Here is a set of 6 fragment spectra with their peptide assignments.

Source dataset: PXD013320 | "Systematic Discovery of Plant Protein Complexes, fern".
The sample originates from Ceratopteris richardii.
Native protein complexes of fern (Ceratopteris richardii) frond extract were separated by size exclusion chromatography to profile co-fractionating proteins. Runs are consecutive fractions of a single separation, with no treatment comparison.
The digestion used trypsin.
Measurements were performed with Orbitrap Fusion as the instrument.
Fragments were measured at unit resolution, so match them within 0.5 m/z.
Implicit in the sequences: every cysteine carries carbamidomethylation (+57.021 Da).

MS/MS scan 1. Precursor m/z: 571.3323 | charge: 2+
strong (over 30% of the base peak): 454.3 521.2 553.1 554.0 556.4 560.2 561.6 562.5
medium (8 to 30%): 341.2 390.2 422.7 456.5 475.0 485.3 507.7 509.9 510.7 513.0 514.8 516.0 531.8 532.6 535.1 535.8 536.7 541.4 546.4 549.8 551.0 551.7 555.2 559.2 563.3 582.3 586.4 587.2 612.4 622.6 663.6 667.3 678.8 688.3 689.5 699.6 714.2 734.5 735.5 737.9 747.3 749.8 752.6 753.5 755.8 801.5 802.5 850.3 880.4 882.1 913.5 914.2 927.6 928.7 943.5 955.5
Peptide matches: {"GGILLQGINEK": "98%"}
Modified residues: none
Molecular formula: C50H88N14O16
Theoretical neutral mass: 1140.6503 Da
Share of listed intensity explained: 21%
Bonds covered: 4 of 10
Protein's organism: Ceratopteris richardii
Peaks accounted for: 341.2 b4, 390.2 y3, 454.3 b5, 560.2 y5, 562.5 precursor-H2O 2+, 582.3 b6, 688.3 y6, 801.5 y7

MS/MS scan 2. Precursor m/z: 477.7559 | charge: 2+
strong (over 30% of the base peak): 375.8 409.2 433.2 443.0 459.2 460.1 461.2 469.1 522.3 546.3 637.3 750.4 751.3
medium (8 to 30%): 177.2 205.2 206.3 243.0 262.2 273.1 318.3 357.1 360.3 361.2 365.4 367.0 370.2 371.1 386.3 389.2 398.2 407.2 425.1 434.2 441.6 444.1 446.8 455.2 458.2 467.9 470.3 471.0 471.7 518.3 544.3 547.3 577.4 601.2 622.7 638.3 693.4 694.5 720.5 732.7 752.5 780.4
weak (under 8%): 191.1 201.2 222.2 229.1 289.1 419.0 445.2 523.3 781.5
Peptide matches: {"GFIDIFSR": "99%"}
Modified residues: none
Molecular formula: C45H67N11O12
Theoretical neutral mass: 953.4971 Da
Share of listed intensity explained: 47%
Bonds covered: 6 of 7
Protein's organism: Ceratopteris richardii
Peaks accounted for: 205.2 b2, 262.2 y2, 318.3 b3, 375.8 y6 2+, 409.2 y3, 433.2 b4, 469.1 precursor-H2O 2+, 522.3 y4, 523.3 y4 iso1, 546.3 b5, 547.3 b5 iso1, 637.3 y5, 638.3 y5 iso1, 693.4 b6, 750.4 y6, 751.3 y6 iso1, 780.4 b7

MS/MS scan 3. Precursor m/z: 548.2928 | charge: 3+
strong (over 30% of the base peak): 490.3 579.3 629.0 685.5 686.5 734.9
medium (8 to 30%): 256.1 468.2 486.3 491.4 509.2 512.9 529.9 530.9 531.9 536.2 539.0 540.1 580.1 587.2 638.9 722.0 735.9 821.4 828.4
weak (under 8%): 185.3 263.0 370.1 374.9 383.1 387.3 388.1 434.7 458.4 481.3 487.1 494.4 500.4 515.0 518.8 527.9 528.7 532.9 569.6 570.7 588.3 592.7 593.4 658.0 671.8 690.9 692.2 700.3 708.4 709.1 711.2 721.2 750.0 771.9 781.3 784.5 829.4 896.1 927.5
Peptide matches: {"SSVLVELDEAEAKPR": "99%"}
Modified residues: none
Molecular formula: C70H119N19O26
Theoretical neutral mass: 1641.8574 Da
Share of listed intensity explained: 46%
Bonds covered: 5 of 14
Protein's organism: Ceratopteris richardii
Peaks accounted for: 256.1 b3-H2O, 387.3 b4, 468.2 b5-H2O, 486.3 b5, 490.3 y13 3+, 515.0 y9 2+, 579.3 y10 2+, 587.2 b11 2+ or a6, 629.0 y11 2+, 685.5 y12 2+, 734.9 y13 2+ or b14 2+

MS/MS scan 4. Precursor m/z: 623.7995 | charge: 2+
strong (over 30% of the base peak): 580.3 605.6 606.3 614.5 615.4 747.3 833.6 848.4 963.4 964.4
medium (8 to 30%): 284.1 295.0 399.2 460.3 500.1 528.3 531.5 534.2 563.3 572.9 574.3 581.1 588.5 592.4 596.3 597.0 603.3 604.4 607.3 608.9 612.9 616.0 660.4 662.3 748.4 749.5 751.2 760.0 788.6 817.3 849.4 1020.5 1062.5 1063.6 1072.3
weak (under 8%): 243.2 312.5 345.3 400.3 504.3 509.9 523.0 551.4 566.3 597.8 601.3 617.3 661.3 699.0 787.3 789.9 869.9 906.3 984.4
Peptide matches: {"SPVDTSEADAVR": "99%"}
Modified residues: none
Molecular formula: C50H83N15O22
Theoretical neutral mass: 1245.5837 Da
Share of listed intensity explained: 46%
Bonds covered: 9 of 11
Protein's organism: Ceratopteris richardii
Peaks accounted for: 284.1 b3, 345.3 y3, 399.2 b4, 400.3 b4 iso1, 460.3 y4, 500.1 b5, 580.3 y11 2+, 614.5 precursor-H2O 2+, 660.4 y6, 661.3 y6 iso1, 747.3 y7, 748.4 y7 iso1, 787.3 b8, 848.4 y8, 849.4 y8 iso1, 963.4 y9, 964.4 y9 iso1, 1062.5 y10, 1072.3 b11

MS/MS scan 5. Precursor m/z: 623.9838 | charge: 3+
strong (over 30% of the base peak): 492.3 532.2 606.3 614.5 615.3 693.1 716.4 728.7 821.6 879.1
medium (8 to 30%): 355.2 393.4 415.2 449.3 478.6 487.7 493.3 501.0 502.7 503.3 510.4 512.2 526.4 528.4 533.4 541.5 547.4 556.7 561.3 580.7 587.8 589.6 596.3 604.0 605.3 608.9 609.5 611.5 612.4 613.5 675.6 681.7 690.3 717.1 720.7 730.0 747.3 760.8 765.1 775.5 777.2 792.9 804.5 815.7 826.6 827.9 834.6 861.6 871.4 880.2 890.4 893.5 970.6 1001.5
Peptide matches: {"IDGEAPDKPLDNIVMSR": "99%"}
Modified residues: none
Molecular formula: C79H132N22O28S
Theoretical neutral mass: 1868.9302 Da
Share of listed intensity explained: 26%
Bonds covered: 7 of 16
Protein's organism: Ceratopteris richardii
Peaks accounted for: 415.2 b4, 492.3 y4, 493.3 y4 iso1, 605.3 y5, 693.1 y12 2+, 728.7 y13 2+, 792.9 y14 2+, 821.6 y15 2+, 879.1 y16 2+

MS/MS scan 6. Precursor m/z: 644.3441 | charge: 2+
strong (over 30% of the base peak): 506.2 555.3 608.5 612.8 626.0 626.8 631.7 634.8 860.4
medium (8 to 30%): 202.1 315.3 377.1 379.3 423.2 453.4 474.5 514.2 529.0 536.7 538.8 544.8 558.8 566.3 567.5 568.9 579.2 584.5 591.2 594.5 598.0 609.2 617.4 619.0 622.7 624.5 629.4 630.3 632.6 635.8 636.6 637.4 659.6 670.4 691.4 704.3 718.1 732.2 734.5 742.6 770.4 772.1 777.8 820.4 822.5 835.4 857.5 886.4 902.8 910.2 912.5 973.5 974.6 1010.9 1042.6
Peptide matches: {"SNIIQILEDDK": "90%"}
Modified residues: none
Molecular formula: C55H94N14O21
Theoretical neutral mass: 1286.6718 Da
Share of listed intensity explained: 15%
Bonds covered: 6 of 10
Protein's organism: Ceratopteris richardii
Peaks accounted for: 202.1 b2, 315.3 b3, 377.1 y3, 506.2 y4, 732.2 y6, 860.4 y7, 973.5 y8